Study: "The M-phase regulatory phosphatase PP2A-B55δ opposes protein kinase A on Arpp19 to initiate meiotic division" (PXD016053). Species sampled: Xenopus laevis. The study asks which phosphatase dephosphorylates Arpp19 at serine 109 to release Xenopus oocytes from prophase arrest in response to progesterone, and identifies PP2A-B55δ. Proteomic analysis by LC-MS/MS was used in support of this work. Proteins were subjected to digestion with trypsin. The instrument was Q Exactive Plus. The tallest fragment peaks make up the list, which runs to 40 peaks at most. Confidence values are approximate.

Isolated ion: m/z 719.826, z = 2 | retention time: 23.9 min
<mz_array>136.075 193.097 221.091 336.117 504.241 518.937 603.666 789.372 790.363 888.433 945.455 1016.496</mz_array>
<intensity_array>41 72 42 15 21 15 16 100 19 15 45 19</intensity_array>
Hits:
* GYDSAGVGIDGGNEK 0.99
Chemical formula: C59H91N17O25; Calculated monoisotopic mass: 1437.6372 Da; Matched intensity: 88%; Backbone bonds with an ion: 7 of 14; Precursor neutral mass: 1437.637 Da
Fragment matches:
- 789.372: y8
- 193.097: a2
- 945.455: y10
- 221.091: b2
- 136.075: imm Y
- 504.241: y5
- 1016.496: y11
- 336.117: b3
- 888.433: y9